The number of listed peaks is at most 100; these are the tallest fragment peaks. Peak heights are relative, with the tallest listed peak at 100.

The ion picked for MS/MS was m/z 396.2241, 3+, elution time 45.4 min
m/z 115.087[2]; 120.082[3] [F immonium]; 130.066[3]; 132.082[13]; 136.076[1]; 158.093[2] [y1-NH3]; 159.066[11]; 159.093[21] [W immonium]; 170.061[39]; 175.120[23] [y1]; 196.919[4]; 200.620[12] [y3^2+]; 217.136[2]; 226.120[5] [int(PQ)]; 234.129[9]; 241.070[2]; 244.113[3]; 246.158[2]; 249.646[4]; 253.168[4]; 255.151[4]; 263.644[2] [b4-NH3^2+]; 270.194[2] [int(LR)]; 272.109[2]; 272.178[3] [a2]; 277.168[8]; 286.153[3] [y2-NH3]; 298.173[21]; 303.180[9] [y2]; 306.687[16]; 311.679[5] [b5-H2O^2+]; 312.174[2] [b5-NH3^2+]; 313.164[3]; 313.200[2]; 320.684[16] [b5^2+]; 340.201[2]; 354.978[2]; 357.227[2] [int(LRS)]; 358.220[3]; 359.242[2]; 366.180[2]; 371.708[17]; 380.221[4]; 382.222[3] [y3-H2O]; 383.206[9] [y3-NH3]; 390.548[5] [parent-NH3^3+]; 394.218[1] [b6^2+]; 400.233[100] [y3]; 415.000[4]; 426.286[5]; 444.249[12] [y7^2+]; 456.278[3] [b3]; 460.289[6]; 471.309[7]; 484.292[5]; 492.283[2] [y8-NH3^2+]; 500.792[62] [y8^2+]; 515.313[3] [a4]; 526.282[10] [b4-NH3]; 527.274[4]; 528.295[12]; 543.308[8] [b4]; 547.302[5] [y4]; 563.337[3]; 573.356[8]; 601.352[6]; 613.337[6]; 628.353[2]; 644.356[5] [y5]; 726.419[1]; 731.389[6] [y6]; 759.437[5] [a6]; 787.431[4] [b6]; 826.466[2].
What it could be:
1. WLRSPFPQR, very strong, 99%
Molecular formula: C56H83N17O12
Calculated monoisotopic mass: 1185.6407 Da
Error: +8.2 ppm
Explained intensity: 58%
Bonds covered: 8 of 8
Protein match: Erythroid membrane-associated protein (ERMAP, Q96PL5)
Measured neutral mass: 1185.650 Da
Residues whose order the peaks leave open: none

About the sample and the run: The sample material stems from Homo sapiens. Proteins were cut into peptides with trypsin. Dissociation method: HCD.